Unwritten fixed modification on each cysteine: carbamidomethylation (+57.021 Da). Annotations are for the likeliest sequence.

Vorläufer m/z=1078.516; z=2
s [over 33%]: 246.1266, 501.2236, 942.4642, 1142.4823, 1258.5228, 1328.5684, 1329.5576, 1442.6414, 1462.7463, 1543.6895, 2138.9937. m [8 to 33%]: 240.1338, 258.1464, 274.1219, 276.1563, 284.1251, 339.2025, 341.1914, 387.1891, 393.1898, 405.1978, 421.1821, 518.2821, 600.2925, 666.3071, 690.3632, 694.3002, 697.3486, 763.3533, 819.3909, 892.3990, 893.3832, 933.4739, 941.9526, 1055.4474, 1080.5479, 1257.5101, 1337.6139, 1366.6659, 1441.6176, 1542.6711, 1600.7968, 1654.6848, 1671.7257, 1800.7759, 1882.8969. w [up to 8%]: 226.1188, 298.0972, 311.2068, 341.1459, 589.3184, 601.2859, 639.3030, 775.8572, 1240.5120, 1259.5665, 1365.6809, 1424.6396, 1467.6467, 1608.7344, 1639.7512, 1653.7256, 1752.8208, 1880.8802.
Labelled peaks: 276.1563 y2+, 405.1978 y3+, 518.2821 y4+, 589.3184 y5+, 690.3632 y6+, 1365.6809 y12+, 1462.7463 y13+, 1882.8969 y17+, 941.9526 y17++, 274.1219 b2+, 694.3002 b6+, 1337.6139 b12+, 1880.8802 b17+, 258.1464 y2-H2O+, 387.1891 y3-H2O+, 775.8572 b14-NH3++, 246.1266 a2+, 284.1251 internal PAD, 421.1821 internal PADH
Proposed sequence: CLPADHPSQAFLETALEEK
Confidence: near certain
Mods: only the fixed ones | Calculated monoisotopic mass: 2155.0256 Da | Intensity explained: 28% | Bond coverage: 9 of 18 | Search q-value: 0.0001 | Protein: Amidase domain-containing protein (SMACR_07005, A0A8S8ZT19) | Location: 460-478 | Organism: Sordaria macrospora | Precursor neutral mass: 2155.017 Da

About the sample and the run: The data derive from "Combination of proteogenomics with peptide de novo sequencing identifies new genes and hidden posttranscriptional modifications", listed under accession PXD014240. The biological source of the sample is Sordaria macrospora. Conditions of this sample: strain: R19027 (wild type); genotype: wild type; genome: PRJNA391581; material: mycelium; time: 7 days; medium: BMM liquid medium; method: trypsin digestion, pH 8. Peptides were generated by digestion with trypsin.